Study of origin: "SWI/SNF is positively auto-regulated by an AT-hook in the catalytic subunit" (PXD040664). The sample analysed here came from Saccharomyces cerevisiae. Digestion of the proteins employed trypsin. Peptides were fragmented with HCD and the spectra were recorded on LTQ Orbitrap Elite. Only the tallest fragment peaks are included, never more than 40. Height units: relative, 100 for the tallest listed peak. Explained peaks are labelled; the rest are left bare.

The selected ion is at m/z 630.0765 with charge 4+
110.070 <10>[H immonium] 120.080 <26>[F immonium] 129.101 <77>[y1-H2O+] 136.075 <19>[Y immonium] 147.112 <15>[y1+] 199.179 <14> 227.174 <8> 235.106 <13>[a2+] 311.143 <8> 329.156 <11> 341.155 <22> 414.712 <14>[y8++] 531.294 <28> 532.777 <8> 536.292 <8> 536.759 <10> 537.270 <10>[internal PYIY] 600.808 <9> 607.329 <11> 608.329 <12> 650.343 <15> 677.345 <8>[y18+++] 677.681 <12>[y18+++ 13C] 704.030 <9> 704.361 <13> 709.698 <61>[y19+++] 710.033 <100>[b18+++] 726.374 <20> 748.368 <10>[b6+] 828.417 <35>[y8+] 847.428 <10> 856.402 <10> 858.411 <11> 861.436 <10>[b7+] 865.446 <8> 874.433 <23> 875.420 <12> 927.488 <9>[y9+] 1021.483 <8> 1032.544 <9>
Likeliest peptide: DFKPPYIYSHVN[Deamidated]KVPQNVAGDK
How sure: 0.50
Lower-ranked matches: DFKPPYIYSHVNKVPQNVAGDK selected as M+1 [0.35]
Deamidation and a 13C precursor both add about 1 Da.